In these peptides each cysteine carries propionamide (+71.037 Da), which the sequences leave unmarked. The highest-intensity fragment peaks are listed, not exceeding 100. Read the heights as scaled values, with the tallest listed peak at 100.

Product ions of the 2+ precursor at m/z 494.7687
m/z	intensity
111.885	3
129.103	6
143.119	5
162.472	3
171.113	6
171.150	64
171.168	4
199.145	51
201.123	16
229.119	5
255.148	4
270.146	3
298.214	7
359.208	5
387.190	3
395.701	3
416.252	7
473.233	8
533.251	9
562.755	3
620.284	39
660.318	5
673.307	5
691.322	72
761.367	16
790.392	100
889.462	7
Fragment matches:
ion	m/z
y3	359.208
y4	533.251
y5	620.284
y6	691.322
y7	790.392
y7++	395.701
y8	889.462
b2	199.145
b3	298.214
y2-NH3	255.148
y6-H2O	673.307
y7-NH3++	387.190
a2	171.150
int VA-CO	143.119
int VA	171.113
ID: VVVASCSPR
Match probability: 0.99
Other candidates: -
PTMs: only the fixed ones
Formula: C41H73N13O13S
Cleavages seen: 6 of 8
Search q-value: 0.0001
Neutral mass: 987.523 Da
Residues whose order the peaks leave open: S7-R9

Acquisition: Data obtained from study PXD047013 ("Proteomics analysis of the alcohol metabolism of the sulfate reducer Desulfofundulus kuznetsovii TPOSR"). The material is from Desulfofundulus sp. TPOSR. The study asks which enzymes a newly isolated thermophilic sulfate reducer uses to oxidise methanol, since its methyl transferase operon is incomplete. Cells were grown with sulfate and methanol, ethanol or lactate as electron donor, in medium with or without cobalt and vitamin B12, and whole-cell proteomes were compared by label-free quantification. The sample: strain: TPOSR (DSM 110707); genome: GCF_011393055.1; material: cells; treatment: lactate (20 mM) as electron donor; time: mid-exponential phase. The enzyme used for digestion was trypsin. MS2 spectra: HCD, acquired on Orbitrap Exploris 480.